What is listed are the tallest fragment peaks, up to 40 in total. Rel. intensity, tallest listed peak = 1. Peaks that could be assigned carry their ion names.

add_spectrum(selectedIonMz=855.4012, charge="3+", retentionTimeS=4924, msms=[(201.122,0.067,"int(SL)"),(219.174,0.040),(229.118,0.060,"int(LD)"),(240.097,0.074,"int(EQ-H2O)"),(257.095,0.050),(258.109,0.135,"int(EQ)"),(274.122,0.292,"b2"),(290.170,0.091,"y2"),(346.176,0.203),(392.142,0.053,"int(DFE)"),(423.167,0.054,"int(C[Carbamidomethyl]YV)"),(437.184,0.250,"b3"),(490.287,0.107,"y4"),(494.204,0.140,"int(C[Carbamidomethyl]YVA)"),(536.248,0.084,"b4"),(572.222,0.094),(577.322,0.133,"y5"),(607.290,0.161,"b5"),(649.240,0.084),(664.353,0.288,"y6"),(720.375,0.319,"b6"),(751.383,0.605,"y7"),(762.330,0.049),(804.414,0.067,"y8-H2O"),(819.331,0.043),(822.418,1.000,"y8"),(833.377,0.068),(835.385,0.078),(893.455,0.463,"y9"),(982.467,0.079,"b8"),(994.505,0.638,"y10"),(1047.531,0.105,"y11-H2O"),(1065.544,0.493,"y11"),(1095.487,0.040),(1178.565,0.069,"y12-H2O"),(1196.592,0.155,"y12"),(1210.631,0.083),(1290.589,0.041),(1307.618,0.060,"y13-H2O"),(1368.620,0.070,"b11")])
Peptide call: LC[Carbamidomethyl]YVALDFEQEMATAASSSSLE[Methyl]K - 65% / LC[Carbamidomethyl]YVALDFEQEMATAASSSSLEK[Methyl] - 25%
The doubt is over which residue is modified.
Measured neutral mass: 2563.182 Da

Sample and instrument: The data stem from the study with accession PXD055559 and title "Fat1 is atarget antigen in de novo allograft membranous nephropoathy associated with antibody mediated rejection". Origin (species): Homo sapiens. Sample conditions: material: kidney allograft glomeruli (laser-microdissected, FFPE). Enzymatic digestion was performed using trypsin. Note that the instrument was Q Exactive.